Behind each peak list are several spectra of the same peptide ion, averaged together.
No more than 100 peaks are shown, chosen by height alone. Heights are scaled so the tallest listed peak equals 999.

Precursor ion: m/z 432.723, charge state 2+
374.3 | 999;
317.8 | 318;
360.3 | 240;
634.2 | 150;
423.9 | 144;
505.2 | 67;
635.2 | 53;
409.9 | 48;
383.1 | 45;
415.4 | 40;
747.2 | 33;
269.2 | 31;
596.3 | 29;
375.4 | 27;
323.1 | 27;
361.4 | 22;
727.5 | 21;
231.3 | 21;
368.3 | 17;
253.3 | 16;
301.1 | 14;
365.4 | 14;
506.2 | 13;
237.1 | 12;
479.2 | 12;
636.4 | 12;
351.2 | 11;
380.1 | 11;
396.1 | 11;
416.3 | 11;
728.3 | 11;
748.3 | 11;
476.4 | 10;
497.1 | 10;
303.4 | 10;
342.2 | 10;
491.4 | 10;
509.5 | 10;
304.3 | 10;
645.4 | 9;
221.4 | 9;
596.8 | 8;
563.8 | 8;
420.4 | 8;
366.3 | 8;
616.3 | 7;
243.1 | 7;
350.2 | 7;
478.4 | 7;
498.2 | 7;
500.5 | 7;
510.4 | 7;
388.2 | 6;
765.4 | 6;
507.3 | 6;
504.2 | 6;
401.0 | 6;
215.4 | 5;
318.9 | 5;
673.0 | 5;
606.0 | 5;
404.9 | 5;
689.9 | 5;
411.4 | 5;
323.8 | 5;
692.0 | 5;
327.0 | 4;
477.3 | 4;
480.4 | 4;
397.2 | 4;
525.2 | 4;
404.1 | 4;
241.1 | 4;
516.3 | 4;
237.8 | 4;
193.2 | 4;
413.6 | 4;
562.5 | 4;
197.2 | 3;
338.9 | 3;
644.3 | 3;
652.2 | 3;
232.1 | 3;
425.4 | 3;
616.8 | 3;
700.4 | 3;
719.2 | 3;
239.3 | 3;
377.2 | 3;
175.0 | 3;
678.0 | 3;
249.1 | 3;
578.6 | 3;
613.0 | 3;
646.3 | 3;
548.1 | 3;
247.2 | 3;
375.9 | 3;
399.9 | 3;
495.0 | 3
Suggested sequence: HMVHELV
How sure: 0.99
Next best: nothing close
Chemical formula: C38H61N11O10S | Calculated mass: 863.4324 Da | Explained intensity: 74% | Bonds covered: 5 of 6 | Protein: Triosephosphate isomerase (tpiA, P0A858) | Protein positions: 17-23 | Organism: Escherichia coli | Stretches of unproven order: V3-H4
Fragment assignments: b6++ (374.3); b5++ (317.8); y3+ (360.3); b5+ (634.2); prec-H2O++ (423.9); b4+ (505.2); b5+ M+1 (635.2); b2+ (269.2); y5+ (596.3); y3+ M+1 (361.4); y6+ (727.5); y2+ (231.3); b4+ M+1 (506.2)

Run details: The sample was sourced from Escherichia coli. Acquired with CID fragmentation. Fragments were measured at unit resolution, so match them within 0.5 m/z.